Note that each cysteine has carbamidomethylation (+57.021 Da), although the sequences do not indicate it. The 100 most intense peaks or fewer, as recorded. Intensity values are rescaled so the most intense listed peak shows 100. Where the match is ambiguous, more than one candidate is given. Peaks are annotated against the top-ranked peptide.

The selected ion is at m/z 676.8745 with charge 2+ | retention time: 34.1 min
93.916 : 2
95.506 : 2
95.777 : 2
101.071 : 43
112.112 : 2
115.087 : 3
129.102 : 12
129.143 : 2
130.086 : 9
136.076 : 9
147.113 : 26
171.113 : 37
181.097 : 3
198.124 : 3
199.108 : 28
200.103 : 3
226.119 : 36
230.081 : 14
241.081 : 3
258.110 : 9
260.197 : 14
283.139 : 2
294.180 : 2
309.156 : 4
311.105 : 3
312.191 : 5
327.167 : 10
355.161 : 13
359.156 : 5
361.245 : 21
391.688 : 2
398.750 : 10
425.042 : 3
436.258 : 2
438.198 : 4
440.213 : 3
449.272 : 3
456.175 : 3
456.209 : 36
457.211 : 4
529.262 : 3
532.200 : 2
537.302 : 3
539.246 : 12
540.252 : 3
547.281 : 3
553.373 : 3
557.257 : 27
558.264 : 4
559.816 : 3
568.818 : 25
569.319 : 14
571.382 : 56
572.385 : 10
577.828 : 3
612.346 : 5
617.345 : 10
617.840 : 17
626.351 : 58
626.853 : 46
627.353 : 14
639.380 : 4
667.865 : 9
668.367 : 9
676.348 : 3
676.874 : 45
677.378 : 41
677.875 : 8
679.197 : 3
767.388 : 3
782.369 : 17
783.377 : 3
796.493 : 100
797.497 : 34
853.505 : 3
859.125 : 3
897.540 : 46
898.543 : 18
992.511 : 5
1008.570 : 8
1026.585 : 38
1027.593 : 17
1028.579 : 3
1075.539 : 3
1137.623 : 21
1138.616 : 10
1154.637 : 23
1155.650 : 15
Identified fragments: y1 +K at 147.113, y2 +L at 260.197, y3 +T at 361.245, y5 +PL at 571.382, y7 +PQ at 796.493, y7²⁺ at 398.750, y8 +T at 897.540, y8²⁺ at 449.272, y9 +E at 1026.585, y10 +Q at 1154.637, y10²⁺ at 577.828, y11²⁺ +P at 626.351, b2 +TP at 199.108, b3 +Q at 327.167, b4 +E at 456.209, b5 +T at 557.257, b7 +PQ at 782.369, b9 +PL at 992.511, y1-H2O at 129.102, y1-NH3 at 130.086, y5-H2O at 553.373, y9-H2O at 1008.570, y10-NH3 at 1137.623, y10-H2O²⁺ at 568.818, y11-H2O²⁺ at 617.345, y11-NH3²⁺ at 617.840, b2-H2O at 181.097, b3-H2O at 309.156, b4-H2O at 438.198, b5-H2O at 539.246, b10-H2O at 1075.539, a2 at 171.113, a5 at 529.262, prec-H2O²⁺ at 667.865, prec²⁺ at 676.874, internal-PQ-CO at 198.124, internal-PQ at 226.119, internal-QE at 258.110, internal-PLT-H2O at 294.180, internal-PLT at 312.191, internal-PQE at 355.161, internal-QET at 359.156, internal-PQPL at 436.258, internal-PQPLT at 537.302, imm. Q at 101.071, b4 13C at 457.211, b5-H2O 13C at 540.252, b5 13C at 558.264, y10-H2O²⁺ 13C at 569.319, y5 13C at 572.385, y11²⁺ 13C at 626.853, y11²⁺ 13C2 at 627.353, prec-H2O²⁺ 13C at 668.367, prec²⁺ 13C at 677.378, prec²⁺ 13C2 at 677.875, b7 13C at 783.377, y7 13C at 797.497, y8 13C at 898.543, y9 13C at 1027.593, y10 13C at 1155.650
Proposed peptide: TPQETPQPLTLK
Chance of being right: 99%
Modified residues: none; Chemical formula: C60H101N15O20; Theoretical neutral mass: 1351.7347 Da; Matched intensity: 92%; Cleavages seen: 9 of 11; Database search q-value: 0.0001; Protein: Ribosome maturation factor RimM (rimM, P74035)

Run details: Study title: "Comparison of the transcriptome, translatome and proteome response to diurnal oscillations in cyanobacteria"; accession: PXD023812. Species sampled: Synechocystis sp. PCC 6803 substr. GT-I. Cleavage enzyme: trypsin. Spectra were acquired by HCD fragmentation; the instrument was Q Exactive HF.